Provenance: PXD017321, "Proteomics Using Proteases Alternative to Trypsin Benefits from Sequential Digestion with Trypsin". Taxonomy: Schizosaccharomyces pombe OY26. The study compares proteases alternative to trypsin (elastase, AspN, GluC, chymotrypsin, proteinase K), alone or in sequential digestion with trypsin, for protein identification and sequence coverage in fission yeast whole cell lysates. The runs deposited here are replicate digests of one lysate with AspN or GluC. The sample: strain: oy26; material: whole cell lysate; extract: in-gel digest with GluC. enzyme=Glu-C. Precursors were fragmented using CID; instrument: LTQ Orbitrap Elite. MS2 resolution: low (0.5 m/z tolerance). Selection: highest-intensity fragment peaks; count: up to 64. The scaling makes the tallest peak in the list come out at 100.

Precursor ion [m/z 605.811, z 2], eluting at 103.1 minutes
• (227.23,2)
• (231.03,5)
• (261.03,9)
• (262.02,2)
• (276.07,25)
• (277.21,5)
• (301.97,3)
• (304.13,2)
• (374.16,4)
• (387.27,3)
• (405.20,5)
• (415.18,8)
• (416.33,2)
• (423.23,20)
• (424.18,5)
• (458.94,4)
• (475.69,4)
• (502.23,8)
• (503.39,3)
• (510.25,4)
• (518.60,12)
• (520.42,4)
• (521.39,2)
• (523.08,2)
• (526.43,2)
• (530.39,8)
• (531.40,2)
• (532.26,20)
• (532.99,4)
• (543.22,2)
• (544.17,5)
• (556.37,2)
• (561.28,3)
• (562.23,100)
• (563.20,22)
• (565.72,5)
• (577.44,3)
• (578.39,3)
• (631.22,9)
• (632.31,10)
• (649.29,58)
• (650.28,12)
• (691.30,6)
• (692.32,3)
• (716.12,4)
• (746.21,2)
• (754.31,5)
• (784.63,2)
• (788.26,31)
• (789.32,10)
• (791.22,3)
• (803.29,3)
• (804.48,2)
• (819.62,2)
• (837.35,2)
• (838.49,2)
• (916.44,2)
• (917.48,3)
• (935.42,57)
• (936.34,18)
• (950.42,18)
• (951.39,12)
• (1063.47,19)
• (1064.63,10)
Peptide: FKFPEPGFLE
Match probability: 99%
Lower-ranked matches: none
Mods: none | Monoisotopic mass: 1209.6070 Da | Backbone bonds with an ion: 6 of 9 | Protein: Elongation factor 3 (tef3, O94489) | Residues: 654-663 | Observed mass: 1209.607 Da | Residues whose order the peaks leave open: F1-K2, P6-G7, L9-E10
Identified fragments: y2 (261.03), b2 (276.07), b3-18 (405.20), b3 (423.23), b3 iso1 (424.18), b4-18 (502.23), b4-18 iso1 (503.39), y9^2 or b9^2 (532.26), y5-18 (544.17), y5 (562.23), y5 iso1 (563.20), b5-18 (631.22), b5-17 (632.31), b5 (649.29), b5 iso1 (650.28), y6 (691.30), y6 iso1 (692.32), y7 (788.26), y7 iso1 (789.32), b7 (803.29), b7 iso1 (804.48), y8-18 (917.48), y8 (935.42), y8 iso1 (936.34), b8 (950.42), b8 iso1 (951.39), y9 or b9 (1063.47)